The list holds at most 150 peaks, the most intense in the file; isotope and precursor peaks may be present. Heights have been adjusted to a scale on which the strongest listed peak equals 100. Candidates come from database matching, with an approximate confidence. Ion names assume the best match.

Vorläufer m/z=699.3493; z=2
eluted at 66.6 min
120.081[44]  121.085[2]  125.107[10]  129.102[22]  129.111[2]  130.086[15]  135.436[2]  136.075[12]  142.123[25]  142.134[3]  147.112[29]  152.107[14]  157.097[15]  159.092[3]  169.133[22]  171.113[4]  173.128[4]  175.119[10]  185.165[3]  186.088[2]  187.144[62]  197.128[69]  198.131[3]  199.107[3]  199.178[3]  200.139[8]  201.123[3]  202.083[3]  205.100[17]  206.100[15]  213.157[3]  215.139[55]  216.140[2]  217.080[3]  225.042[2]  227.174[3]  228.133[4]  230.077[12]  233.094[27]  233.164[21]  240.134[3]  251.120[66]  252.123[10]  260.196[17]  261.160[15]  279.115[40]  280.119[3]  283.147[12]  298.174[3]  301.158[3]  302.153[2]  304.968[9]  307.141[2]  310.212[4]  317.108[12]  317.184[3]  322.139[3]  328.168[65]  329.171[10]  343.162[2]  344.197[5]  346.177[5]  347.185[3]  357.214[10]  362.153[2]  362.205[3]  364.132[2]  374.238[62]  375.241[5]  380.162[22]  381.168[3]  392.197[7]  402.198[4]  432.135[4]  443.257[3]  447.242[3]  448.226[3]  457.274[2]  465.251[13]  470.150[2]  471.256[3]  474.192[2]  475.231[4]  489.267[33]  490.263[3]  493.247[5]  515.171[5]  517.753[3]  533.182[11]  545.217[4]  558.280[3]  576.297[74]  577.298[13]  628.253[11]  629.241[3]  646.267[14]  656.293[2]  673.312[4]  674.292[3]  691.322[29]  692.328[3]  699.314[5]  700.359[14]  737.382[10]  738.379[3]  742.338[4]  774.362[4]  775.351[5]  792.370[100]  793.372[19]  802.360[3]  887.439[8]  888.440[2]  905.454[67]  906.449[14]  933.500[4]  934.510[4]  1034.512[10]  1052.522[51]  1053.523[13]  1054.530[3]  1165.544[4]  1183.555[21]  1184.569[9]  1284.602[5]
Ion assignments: 147.112 = y1+ +K, 260.196 = y2+ +I, 374.238 = y3+ +N, 489.267 = y4+ +N[Deamidated], 576.297 = y5+ +S, 691.322 = y6+ +D, 792.370 = y7+ +T, 905.454 = y8+ +L, 1052.522 = y9+ +F, 1183.555 = y10+ +M, 1284.602 = y11+ +T, 215.139 = b2+ +LT, 346.177 = b3+ +M, 493.247 = b4+ +F, 129.102 = y1-H2O+, 130.086 = y1-NH3+, 357.214 = y3-NH3+, 471.256 = y4-H2O+, 558.280 = y5-H2O+, 673.312 = y6-H2O+, 674.292 = y6-NH3+, 774.362 = y7-H2O+, 775.351 = y7-NH3+, 887.439 = y8-H2O+, 1034.512 = y9-H2O+, 1165.544 = y10-H2O+, 197.128 = b2-H2O+, 328.168 = b3-H2O+, 475.231 = b4-H2O+, 187.144 = a2+, 465.251 = a4+, 200.139 = internal NI-CO, 202.083 = internal N[Deamidated]N-CO, 205.100 = internal TM-CO, 217.080 = internal TD, 228.133 = internal NI, 230.077 = internal N[Deamidated]N, 233.094 = internal TM, 233.164 = internal FL-CO, 251.120 = internal MF-CO, 261.160 = internal FL, 279.115 = internal MF, 317.108 = internal SN[Deamidated]N, 343.162 = internal N[Deamidated]NI, 344.197 = internal FLT-H2O, 362.153 = internal TMF-H2O, 362.205 = internal FLT, 380.162 = internal TMF, 392.197 = internal MFL, 432.135 = internal DSN[Deamidated]N, 120.081 = immonium F, 121.085 = immonium F 13C, 198.131 = b2-H2O+ 13C, 216.140 = b2+ 13C, 252.123 = internal MF-CO 13C, 280.119 = internal MF 13C, 329.171 = b3-H2O+ 13C, 375.241 = y3+ 13C, 381.168 = internal TMF 13C, 577.298 = y5+ 13C, 692.328 = y6+ 13C, 793.372 = y7+ 13C, 888.440 = y8-H2O+ 13C, 1053.523 = y9+ 13C, 1054.530 = y9+ 13C2, 1184.569 = y10+ 13C
Rank 1: LTMFLTDSN[Deamidated]NIK (0.98)
PTMs: deamidation on N9; Chemical formula: C61H100N14O21S; Calculated mass: 1396.6908 Da; Error: -4.8 ppm; Explained intensity: 79%; Source protein: Lysine--tRNA ligase (Kars1, Q99MN1); Residues: 552-563; Species: Mus musculus; Order taken from the database: none

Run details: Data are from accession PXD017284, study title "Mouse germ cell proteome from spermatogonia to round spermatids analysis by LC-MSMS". The sample was sourced from Mus musculus. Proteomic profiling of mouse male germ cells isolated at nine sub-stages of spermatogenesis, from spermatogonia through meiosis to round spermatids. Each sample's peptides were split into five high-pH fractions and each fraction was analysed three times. The sample: material: male germ cells; fraction: fraction 3. Protease for the digest: trypsin. Spectra were acquired by HCD fragmentation; the instrument was Q Exactive HF.